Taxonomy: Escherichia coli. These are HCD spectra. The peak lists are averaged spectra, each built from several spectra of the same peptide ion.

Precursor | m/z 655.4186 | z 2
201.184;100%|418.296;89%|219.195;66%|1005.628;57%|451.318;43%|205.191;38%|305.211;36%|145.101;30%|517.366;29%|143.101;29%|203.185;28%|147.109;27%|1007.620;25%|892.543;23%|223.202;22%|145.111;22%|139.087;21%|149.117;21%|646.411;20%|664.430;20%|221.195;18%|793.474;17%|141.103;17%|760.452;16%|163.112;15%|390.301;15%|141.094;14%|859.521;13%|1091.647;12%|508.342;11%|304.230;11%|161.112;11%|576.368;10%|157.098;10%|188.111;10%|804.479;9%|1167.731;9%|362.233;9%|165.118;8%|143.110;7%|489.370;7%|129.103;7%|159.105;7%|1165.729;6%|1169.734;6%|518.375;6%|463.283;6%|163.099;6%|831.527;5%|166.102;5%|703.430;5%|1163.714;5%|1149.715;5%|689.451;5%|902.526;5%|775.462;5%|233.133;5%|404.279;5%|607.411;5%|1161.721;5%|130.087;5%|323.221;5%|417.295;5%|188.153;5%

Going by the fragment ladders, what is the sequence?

Neutral mass 1308.823 Da (precursor m/z 655.4186, 2+).

y series, C-terminal end first, starting from the mass of water plus a proton (19.018):
y1 451.318: +432.300 = K(+304.21)
y ion 607.411: +156.093 = a gap (could be R, or G + V, in either order)
y ion 664.430: +57.019 = G
y ion 793.474: +129.044 = E
y ion 892.543: +99.069 = V
From the last y ion up to MH+: 417.29 = L/I with the terminal +304.21

Starting from a proton (1.007), the b series reads from the N-terminus:
b1 418.296: +417.289 = L/I with the terminal +304.21
b2 517.366: +99.070 = V
b3 646.411: +129.045 = E
b4 703.430: +57.019 = G
b5 760.452: +57.022 = G
b6 859.521: +99.069 = V
Remaining mass between the last b ion and MH+ - H2O: 432.30 = K(+304.21)

The spectrum matches [+304.2054]-LVEGGVK[+304.2054], whose calculated mass is 1308.823 Da. Caveat: nothing in these steps tells L from I.

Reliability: 99%
Assigned peaks: [(305.211, "cleaved tag"), (390.301, "a1"), (418.296, "b1"), (451.318, "y1"), (489.370, "a2"), (517.366, "b2"), (518.375, "b2 isotope"), (607.411, "y3"), (646.411, "b3"), (664.430, "y4"), (703.430, "b4"), (760.452, "b5"), (775.462, "y5-H2O"), (793.474, "y5"), (831.527, "a6"), (859.521, "b6"), (892.543, "y6")]